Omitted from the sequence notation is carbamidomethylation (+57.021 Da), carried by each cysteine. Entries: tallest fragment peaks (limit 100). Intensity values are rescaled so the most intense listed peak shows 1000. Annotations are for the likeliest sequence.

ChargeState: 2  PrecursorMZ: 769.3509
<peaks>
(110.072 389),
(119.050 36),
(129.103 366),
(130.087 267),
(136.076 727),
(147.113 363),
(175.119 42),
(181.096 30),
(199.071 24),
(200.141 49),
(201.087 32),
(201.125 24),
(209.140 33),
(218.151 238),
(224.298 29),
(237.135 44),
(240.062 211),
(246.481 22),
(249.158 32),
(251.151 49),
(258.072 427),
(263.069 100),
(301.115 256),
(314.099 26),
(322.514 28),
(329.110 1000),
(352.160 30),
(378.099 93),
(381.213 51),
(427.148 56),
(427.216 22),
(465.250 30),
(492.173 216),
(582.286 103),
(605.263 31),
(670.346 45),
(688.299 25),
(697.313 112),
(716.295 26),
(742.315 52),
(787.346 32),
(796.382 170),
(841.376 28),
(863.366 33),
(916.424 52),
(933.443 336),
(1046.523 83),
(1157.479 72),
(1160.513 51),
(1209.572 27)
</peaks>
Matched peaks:
mz,ion
110.072,immonium H
129.103,y1-H2O
130.087,y1-NH3
136.076,immonium Y
147.113,y1
200.141,y2-H2O
201.125,y2-NH3
209.140,int(HV-CO)
218.151,y2
237.135,int(HV)
240.062,b2-H2O
251.151,int(LH)
258.072,b2
301.115,a3
329.110,b3
352.160,int(HVD)
381.213,y3
492.173,b4
582.286,y5
605.263,b5
697.313,y6
742.315,b6
796.382,y7
841.376,b7
916.424,y8-NH3
933.443,y8
1046.523,y9
1157.479,b10
1209.572,y10
Leading candidate: [Formyl]-DNAYLHVDSNYAK
Confidence in the match: fairly confident
Modifications: formylation on the N-terminus; Monoisotopic mass: 1536.6845 Da; From protein: Major facilitator superfamily (MFS) profile domain-containing protein (SMACR_01480, A0A8S8ZND5); Location: 435-447; Protein's organism: Sordaria macrospora; Observed mass: 1536.687 Da; Residues the ladder does not order: D1-N2, S9-N10

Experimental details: The sample under study is from Sordaria macrospora. The sample: material: mycelium, biotin affinity-enriched proteins; medium: Biomalt maize medium. Peptides were produced with trypsin as the protease. MS instrument: Q Exactive HF. These are deconvoluted peaks, so an ion of higher charge, the precursor included, can appear at its 1+ m/z.